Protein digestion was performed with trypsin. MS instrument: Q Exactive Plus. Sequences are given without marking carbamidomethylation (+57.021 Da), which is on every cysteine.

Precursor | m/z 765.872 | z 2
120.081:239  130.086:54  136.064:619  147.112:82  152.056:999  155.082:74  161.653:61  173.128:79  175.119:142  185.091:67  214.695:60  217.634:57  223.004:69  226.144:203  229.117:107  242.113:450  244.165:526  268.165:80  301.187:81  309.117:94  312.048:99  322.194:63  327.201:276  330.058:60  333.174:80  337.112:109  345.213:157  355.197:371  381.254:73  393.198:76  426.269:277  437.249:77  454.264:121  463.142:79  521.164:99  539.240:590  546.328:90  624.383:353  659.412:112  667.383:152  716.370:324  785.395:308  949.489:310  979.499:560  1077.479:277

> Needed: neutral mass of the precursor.
1529.729 Da. Working: subtract the proton mass 1.00728 from the m/z, then multiply by 2.

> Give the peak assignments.
mz,ion
120.081,imm. F
175.119,y1+
185.091,b2+
242.113,b3+
268.165,int(PGL)
327.201,a4+
355.197,b4+
393.198,y7-H3PO4++
426.269,a5+
454.264,b5+
539.240,y9++
716.370,y6+
785.395,y7-H3PO4+
979.499,y9-H3PO4+
1077.479,y9+

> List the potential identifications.
1. SPGLVPPS(+79.97)PEFAPR	99%